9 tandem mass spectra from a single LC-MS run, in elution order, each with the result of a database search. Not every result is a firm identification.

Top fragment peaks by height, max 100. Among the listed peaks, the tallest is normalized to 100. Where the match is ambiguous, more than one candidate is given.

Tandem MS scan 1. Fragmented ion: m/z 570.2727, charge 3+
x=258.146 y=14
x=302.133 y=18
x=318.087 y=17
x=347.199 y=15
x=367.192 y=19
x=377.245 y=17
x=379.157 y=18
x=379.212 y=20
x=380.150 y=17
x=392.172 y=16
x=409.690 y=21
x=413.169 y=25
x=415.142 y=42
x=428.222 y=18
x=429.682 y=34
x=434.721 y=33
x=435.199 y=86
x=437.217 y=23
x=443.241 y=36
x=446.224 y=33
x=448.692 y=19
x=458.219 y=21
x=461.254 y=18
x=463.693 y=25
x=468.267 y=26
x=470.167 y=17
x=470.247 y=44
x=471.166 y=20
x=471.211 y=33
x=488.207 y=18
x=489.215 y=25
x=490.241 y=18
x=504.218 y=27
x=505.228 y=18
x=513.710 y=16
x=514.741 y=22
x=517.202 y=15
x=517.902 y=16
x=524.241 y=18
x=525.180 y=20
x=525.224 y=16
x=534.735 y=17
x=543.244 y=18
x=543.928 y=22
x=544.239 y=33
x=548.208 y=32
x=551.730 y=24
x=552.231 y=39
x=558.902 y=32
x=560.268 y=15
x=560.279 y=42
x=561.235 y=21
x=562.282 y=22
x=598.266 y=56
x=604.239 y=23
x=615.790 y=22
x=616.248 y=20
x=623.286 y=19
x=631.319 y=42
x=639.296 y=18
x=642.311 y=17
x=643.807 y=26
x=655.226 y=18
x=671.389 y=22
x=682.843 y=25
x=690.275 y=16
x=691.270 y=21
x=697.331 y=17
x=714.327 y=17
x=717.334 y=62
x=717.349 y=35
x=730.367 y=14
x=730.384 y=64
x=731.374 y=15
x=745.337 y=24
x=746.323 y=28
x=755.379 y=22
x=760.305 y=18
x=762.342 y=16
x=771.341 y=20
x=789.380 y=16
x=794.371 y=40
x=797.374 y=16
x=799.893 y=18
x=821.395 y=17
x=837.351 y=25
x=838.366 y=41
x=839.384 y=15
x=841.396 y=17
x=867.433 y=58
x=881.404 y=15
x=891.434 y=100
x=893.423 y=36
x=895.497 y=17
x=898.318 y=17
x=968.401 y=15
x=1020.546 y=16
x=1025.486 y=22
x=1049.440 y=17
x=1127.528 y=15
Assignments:
409.690,b7(2+)
435.199,y4
446.224,y8(2+)
458.219,b8(2+)
598.266,y5
690.275,b6
697.331,y6
717.334,y13(2+)
794.371,y7
891.434,y8
ID: M(+15.99)KPDDSKPPVYGAC(+57.02)K
Estimated confidence: confident, 98%
Other possibilities: nothing close
Formula: C73H117N19O24S2
Measured neutral mass: 1707.796 Da

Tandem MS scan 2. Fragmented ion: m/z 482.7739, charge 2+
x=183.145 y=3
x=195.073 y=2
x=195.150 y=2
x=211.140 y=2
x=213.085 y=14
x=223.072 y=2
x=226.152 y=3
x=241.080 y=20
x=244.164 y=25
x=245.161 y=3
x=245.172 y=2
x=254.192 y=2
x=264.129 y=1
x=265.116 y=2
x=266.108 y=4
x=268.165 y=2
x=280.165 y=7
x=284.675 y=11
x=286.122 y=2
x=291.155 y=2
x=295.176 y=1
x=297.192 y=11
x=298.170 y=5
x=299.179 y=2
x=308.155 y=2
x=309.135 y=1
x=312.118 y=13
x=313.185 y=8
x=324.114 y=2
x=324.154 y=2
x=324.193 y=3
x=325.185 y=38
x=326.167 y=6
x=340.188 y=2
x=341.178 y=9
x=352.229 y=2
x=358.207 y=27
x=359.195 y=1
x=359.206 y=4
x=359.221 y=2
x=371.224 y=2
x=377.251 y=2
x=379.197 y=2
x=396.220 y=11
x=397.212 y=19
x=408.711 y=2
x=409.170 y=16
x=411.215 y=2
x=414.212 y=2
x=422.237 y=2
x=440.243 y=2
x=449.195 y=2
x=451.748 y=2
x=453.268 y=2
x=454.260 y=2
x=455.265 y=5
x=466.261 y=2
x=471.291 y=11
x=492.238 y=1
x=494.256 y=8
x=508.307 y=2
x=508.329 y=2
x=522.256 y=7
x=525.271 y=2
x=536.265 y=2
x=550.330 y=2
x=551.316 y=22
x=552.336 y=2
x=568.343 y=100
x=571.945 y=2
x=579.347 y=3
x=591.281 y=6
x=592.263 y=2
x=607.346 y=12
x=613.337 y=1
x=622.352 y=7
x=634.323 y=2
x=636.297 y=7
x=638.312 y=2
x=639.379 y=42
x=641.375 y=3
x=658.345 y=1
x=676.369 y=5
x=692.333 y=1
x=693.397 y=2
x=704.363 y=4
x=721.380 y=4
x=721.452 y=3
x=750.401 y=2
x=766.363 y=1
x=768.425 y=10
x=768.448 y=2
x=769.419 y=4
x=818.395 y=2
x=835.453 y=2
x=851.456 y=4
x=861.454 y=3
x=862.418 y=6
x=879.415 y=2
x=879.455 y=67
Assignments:
226.152,y2-18
244.164,y2
268.165,b2
284.675,y5(2+)
325.185,int PLN
340.188,y6-18(2+)
341.178,y3-17
358.207,y3
379.197,b3-18
397.212,b3
422.237,int PLNP
453.268,int LEPL
454.260,y4-17
466.261,a4
471.291,y4
494.256,b4
551.316,y5-17
568.343,y5
579.347,a5
607.346,b5
704.363,b6-17
721.380,b6
ID: (+26.02)-QLEPLNPK
Estimated confidence: doubtful, 25%
Other possibilities: nothing close
Measured neutral mass: 963.533 Da

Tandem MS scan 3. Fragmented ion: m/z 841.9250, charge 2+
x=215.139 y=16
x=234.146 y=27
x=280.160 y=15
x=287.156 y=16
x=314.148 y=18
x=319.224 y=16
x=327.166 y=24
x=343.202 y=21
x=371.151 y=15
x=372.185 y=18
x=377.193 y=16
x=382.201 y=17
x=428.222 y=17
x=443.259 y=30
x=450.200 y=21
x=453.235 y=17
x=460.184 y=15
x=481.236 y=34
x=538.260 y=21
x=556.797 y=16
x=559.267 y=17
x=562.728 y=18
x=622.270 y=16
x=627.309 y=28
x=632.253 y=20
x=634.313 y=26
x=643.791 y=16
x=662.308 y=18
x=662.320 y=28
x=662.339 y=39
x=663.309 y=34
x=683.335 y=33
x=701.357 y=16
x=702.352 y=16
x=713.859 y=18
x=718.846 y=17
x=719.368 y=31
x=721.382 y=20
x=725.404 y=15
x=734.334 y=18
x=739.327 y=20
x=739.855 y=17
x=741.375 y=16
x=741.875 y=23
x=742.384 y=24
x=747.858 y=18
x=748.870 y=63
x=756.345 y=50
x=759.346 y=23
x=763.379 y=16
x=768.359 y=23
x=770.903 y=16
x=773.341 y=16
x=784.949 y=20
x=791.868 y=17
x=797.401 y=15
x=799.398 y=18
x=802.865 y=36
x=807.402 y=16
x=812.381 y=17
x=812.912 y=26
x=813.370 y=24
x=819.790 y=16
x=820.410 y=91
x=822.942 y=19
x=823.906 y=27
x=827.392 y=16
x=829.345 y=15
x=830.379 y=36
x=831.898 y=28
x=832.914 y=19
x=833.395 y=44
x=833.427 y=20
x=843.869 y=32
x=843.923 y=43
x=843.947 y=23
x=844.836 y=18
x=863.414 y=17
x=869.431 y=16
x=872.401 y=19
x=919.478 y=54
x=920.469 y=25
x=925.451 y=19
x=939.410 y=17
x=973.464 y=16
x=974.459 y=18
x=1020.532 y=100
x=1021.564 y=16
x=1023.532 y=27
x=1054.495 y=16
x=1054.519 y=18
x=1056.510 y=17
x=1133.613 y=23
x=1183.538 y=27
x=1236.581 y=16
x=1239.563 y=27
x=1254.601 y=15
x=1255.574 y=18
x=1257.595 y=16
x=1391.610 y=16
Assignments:
662.320,b6
662.339,y6
701.357,y7-18
702.352,y7-17
719.368,y7
741.875,y14(2+)
797.401,y15-17(2+)
820.410,y8
832.914,precursor-17(2+)
919.478,y9
1020.532,y10
1133.613,y11
ID: AQGEYLTVTGSLADTR as its M+1 isotope
Estimated confidence: leaning, 70%
Other possibilities: nothing close
Measured neutral mass: 1681.835 Da (M+1 peak)

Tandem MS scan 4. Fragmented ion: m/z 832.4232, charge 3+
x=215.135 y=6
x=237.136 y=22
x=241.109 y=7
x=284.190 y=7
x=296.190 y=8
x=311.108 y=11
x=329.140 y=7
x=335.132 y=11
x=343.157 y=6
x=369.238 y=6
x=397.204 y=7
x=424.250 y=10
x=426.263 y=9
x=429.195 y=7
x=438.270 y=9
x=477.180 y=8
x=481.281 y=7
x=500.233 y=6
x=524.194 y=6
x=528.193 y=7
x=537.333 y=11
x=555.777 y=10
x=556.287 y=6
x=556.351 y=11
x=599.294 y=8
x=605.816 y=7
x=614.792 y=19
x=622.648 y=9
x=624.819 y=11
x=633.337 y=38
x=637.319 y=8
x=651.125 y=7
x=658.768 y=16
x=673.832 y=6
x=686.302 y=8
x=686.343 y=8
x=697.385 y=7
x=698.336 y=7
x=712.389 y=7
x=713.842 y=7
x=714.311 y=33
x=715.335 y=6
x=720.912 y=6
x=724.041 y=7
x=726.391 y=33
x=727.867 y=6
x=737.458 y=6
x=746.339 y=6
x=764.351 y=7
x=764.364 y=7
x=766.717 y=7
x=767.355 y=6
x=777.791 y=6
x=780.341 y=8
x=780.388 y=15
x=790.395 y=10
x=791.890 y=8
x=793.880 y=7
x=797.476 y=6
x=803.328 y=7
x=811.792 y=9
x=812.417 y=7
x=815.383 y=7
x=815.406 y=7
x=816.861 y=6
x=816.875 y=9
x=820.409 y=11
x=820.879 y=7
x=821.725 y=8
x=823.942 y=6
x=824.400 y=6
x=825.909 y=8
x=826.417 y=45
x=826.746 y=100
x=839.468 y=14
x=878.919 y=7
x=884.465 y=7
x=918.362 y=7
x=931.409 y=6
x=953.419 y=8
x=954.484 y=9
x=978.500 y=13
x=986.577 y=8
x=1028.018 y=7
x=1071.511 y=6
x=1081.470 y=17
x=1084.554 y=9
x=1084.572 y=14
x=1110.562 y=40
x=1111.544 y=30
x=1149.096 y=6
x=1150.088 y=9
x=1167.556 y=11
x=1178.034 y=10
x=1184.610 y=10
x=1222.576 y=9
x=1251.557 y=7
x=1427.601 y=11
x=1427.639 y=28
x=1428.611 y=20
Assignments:
329.140,b3
726.391,y6
815.406,y14(2+)
826.417,precursor-18(3+)
826.746,precursor-17(3+)
839.468,y7
1084.554,y9-17
ID: QAELTSVHSQAELDFLSHNLQK
Estimated confidence: doubtful, 30%
Other possibilities: AGAPGIQEAEVSAAQGTTGTAPGARAR [doubtful, 15%]
Measured neutral mass: 2494.248 Da

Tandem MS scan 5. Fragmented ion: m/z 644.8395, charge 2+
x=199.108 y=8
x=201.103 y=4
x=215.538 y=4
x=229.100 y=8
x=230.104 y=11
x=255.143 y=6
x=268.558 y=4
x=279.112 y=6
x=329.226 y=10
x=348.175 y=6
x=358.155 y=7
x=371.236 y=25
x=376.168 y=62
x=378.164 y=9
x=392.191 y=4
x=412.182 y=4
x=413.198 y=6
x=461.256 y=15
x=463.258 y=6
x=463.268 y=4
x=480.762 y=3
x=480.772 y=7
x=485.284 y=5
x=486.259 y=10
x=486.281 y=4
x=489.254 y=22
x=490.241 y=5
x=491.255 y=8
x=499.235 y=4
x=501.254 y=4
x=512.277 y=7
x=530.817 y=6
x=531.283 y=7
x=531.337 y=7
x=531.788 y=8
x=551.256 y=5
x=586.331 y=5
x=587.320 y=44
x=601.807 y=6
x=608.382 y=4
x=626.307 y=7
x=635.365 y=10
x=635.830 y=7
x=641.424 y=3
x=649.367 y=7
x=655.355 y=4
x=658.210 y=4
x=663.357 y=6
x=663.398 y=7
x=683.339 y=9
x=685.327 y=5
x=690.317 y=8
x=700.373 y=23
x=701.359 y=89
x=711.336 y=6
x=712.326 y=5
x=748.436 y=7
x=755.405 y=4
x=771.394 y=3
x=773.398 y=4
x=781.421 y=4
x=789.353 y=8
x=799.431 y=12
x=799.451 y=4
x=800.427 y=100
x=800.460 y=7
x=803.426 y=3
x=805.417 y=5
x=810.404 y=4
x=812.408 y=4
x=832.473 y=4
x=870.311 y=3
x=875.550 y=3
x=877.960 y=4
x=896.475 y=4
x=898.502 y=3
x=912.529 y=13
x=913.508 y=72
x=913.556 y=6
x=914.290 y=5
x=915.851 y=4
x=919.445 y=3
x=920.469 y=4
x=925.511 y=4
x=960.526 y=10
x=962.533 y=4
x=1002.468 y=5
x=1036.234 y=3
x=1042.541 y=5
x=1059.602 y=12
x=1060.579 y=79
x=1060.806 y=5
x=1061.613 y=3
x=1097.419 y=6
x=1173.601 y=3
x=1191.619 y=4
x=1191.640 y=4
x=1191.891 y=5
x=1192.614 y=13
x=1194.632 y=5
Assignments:
201.103,a2
229.100,b2
255.143,y2-17
348.175,a3
358.155,b3-18
371.236,y3
376.168,b3
461.256,a4
485.284,y4
489.254,b4
586.331,y5
635.830,precursor-18(2+)
683.339,y6-18
701.359,y6
800.427,y7
896.475,y8-17
913.508,y8
1060.579,y9
1173.601,y10-18
1191.619,y10
ID: PMFIVN(+0.98)TNVPR
Estimated confidence: tentative, 60%
Other possibilities: PMFIVNTN(+0.98)VPR [doubtful, 35%]
Measured neutral mass: 1287.664 Da

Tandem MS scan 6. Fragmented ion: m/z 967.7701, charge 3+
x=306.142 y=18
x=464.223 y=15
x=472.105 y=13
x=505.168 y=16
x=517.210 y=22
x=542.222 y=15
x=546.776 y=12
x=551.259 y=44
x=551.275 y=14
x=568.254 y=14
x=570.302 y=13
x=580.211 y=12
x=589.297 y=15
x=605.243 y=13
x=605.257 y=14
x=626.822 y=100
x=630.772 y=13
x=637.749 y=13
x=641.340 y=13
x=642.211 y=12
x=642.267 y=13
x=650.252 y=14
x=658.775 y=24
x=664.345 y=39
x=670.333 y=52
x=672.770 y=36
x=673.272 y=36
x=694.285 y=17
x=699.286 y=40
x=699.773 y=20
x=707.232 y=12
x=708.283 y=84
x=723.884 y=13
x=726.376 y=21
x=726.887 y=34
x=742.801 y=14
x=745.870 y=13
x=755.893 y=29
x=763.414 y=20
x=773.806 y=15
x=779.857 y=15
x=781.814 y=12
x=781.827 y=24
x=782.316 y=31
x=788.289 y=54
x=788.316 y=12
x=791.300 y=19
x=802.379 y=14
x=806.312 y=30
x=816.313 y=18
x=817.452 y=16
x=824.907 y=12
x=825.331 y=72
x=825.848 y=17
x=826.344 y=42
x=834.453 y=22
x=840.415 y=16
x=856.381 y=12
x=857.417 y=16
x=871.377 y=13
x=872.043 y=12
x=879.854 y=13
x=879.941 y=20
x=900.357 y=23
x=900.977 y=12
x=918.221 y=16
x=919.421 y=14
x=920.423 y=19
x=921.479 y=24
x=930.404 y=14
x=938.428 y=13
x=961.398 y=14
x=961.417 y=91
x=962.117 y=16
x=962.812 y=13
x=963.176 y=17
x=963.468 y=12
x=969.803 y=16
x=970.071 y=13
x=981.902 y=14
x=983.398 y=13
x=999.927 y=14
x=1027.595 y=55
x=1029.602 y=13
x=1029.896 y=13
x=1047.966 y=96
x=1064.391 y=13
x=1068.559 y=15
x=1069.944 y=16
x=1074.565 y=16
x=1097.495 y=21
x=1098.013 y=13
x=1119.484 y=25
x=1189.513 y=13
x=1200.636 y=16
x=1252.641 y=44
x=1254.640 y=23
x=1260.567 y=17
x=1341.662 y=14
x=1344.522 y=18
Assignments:
306.142,int AFS
551.275,y5
589.297,int PSFSAV
626.822,y12(2+)
664.345,y6
670.333,y13(2+)
672.770,b14(2+)
673.272,b14(2+) 13C
699.286,b15-18(2+)
699.773,b15-17(2+)
708.283,b15(2+)
763.414,y7
781.827,b16(2+)
825.331,b17(2+)
834.453,y8
921.479,y9
981.902,b20-18(2+)
1068.559,y10
1069.944,b22(2+)
1119.484,b23(2+)
1252.641,y12
1344.522,b14
ID: N(+0.98)GSETHTGNTGSEAAFSPSFSAVISTSEK
Estimated confidence: leaning, 75%
Other possibilities: NGSETHTGN(+0.98)TGSEAAFSPSFSAVISTSEK [doubtful, 5%]
Measured neutral mass: 2900.288 Da

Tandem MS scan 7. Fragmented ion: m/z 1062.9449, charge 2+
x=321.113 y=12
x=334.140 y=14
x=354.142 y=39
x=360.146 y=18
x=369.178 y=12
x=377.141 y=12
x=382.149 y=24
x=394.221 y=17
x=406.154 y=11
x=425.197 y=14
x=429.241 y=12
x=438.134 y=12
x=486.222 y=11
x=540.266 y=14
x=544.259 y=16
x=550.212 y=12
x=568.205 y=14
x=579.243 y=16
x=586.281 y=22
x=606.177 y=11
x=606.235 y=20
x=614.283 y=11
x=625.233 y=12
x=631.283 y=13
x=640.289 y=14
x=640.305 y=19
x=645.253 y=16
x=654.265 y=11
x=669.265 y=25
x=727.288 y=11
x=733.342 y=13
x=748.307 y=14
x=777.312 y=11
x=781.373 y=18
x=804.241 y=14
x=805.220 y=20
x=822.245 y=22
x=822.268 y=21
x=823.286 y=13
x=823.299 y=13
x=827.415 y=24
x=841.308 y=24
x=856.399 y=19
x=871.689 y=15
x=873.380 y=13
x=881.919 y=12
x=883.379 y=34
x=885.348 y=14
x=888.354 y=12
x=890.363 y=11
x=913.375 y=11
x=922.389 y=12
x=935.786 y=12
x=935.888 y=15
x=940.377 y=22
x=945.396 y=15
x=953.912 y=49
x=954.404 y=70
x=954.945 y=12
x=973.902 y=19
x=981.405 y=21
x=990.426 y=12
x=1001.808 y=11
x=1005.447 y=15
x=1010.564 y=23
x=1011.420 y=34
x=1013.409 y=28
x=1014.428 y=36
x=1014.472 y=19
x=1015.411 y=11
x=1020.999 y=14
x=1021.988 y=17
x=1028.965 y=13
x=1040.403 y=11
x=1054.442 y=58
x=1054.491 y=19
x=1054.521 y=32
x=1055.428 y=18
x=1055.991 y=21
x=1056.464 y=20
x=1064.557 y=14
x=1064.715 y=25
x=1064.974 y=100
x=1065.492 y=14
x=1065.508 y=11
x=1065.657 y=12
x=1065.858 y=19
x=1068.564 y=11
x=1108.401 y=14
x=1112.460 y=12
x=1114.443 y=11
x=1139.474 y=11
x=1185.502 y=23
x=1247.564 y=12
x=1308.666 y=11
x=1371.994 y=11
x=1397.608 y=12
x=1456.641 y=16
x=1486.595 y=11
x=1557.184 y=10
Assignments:
354.142,a2
550.212,b3-18
669.265,b4
823.299,b6-18
841.308,b6
922.389,b7-18
940.377,b7
945.396,y16-17(2+)
953.912,y16(2+)
1011.420,b8
1013.409,y8
1054.442,precursor-17(2+)
1112.460,b9
1185.502,y10
1456.641,y13
1486.595,b12
ID: W(+31.99)YWTGDVATMNEQGFC(+57.02)K
Estimated confidence: doubtful, 25%
Other possibilities: WYW(+31.99)TGDVATMNEQGFC(+57.02)K [doubtful, 15%]
Measured neutral mass: 2123.875 Da

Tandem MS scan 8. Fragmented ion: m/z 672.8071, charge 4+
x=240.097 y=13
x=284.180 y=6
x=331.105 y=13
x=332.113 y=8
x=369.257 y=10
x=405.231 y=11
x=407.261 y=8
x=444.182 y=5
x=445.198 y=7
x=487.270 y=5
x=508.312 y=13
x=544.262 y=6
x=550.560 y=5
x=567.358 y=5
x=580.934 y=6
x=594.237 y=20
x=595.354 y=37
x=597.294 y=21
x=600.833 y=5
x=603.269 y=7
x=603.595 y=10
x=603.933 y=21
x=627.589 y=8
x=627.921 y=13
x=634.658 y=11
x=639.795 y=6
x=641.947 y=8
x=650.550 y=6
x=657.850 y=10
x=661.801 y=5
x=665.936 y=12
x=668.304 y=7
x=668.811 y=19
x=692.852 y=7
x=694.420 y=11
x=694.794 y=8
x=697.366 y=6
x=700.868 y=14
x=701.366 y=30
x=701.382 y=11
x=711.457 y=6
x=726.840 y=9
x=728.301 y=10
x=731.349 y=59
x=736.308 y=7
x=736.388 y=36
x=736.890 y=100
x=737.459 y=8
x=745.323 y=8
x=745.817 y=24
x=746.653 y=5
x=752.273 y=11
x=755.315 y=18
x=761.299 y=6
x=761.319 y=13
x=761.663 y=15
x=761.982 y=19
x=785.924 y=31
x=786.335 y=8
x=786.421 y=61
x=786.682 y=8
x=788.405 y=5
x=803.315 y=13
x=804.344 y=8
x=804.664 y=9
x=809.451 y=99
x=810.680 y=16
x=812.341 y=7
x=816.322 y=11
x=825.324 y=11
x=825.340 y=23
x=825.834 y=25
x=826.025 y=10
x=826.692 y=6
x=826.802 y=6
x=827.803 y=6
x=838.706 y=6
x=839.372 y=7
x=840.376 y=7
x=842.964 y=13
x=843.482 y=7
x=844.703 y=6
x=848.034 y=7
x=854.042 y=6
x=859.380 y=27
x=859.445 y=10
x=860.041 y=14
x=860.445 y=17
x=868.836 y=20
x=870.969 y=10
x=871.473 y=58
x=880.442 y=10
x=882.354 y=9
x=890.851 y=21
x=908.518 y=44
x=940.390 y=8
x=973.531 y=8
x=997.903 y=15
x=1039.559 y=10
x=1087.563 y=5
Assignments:
369.257,b3
405.231,b7(2+)
407.261,y3
508.312,y4
550.560,y13(3+)
567.358,a5
594.237,y14(3+)
595.354,b5
603.595,b15(3+)
603.933,b15(3+) 13C
668.304,precursor-18(4+)
694.420,b6
694.794,y11(2+)
736.308,y12-18(2+)
745.323,y12(2+)
761.319,b19(3+)
809.451,b7
816.322,y13-18(2+)
825.340,y13(2+)
826.025,y20(3+)
848.034,b21(3+)
880.442,y7
882.354,y14-17(2+)
890.851,y14(2+)
908.518,b8
940.390,y15(2+)
997.903,y16(2+)
1039.559,b9
ID: LVRPEVDVMC(+57.02)TAFHDNEETFLK and a potassium ion in place of a proton (+37.956 Da), position not fixed by the fragments
Estimated confidence: fairly confident, 90%
Other possibilities: nothing close
Measured neutral mass: 2687.199 Da

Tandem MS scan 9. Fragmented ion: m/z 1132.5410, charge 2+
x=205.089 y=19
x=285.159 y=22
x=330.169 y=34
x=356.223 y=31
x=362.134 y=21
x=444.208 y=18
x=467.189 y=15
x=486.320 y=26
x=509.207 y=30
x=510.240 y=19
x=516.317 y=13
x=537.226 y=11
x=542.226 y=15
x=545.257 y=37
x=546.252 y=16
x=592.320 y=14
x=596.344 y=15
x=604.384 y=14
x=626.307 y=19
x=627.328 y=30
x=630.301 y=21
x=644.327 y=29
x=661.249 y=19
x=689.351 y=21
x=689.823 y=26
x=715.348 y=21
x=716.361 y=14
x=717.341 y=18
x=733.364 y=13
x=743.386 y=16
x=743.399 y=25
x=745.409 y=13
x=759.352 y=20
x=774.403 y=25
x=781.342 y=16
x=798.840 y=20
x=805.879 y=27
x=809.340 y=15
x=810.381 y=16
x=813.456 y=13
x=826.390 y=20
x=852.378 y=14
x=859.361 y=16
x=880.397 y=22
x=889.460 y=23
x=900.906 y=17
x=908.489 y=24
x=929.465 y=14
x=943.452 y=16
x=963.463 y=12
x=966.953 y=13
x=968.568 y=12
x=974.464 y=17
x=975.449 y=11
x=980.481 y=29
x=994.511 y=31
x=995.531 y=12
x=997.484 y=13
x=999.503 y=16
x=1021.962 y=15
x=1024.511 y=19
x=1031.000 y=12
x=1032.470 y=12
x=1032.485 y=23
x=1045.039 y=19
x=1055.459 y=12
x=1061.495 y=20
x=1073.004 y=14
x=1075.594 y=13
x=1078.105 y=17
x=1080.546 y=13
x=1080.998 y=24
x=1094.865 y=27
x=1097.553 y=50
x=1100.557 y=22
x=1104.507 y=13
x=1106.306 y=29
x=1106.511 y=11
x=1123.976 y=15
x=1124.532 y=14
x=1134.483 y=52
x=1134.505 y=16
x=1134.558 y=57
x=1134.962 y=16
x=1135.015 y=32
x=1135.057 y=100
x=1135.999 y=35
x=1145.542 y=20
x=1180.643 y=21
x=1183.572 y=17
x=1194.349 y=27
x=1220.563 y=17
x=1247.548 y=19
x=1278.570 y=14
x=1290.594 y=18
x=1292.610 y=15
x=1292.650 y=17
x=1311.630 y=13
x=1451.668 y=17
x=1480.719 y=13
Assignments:
545.257,b5
626.307,b6-18
627.328,y5
644.327,b6
743.399,b7
774.403,y6
966.953,y17-17(2+)
974.464,b9
975.449,y17(2+)
1021.962,b19-17(2+)
1032.485,y18(2+)
1061.495,b10
1104.507,y9
1290.594,y11
ID: SINTEVVAC(+57.02)SVDSQFTHLAW
Estimated confidence: leaning, 80%
Other possibilities: nothing close
Measured neutral mass: 2263.067 Da

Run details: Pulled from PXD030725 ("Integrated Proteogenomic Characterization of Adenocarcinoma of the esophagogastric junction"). Origin (species): Homo sapiens. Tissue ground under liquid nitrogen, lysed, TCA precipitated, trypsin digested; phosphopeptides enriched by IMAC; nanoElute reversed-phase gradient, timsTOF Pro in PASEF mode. The sample was digested using trypsin.